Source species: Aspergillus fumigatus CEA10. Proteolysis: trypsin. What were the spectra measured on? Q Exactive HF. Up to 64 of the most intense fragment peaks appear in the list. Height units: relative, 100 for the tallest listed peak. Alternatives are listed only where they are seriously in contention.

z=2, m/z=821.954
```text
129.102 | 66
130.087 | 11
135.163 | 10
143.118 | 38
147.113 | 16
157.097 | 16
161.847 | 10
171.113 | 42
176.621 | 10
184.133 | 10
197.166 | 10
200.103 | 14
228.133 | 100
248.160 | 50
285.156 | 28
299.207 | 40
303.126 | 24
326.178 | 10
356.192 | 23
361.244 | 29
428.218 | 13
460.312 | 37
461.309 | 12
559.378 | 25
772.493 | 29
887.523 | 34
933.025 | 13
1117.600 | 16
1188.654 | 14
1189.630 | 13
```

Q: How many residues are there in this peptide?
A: Residue count: 17.

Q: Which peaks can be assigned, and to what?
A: y1 +K = 147.11; y2 +T = 248.16; y3 +I = 361.24; y4 +V = 460.31; y5 +V = 559.38; y8 +GGV = 772.49; y9 +N(+0.98) = 887.52; y11 +TE = 1117.60; y12 +A = 1188.65; b2 +AV = 171.11; b3 +G = 228.13; y1-H2O = 129.10; y1-NH3 = 130.09; a2 = 143.12; internal VG = 157.10; internal QA = 200.10; internal GVQ = 285.16; internal GVQA = 356.19

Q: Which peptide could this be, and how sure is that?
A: AVGVQATEN(+0.98)GGVVVITK (confidence 99%)

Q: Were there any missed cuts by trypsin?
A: None were missed.

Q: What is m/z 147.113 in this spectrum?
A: The ion y1 accounts for m/z 147.113: the last residue (K), charge 1+.

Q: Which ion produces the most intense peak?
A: The ion b3 accounts for m/z 228.133: the first 3 residues (AVG), charge 1+.

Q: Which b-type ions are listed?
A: b2 and b3.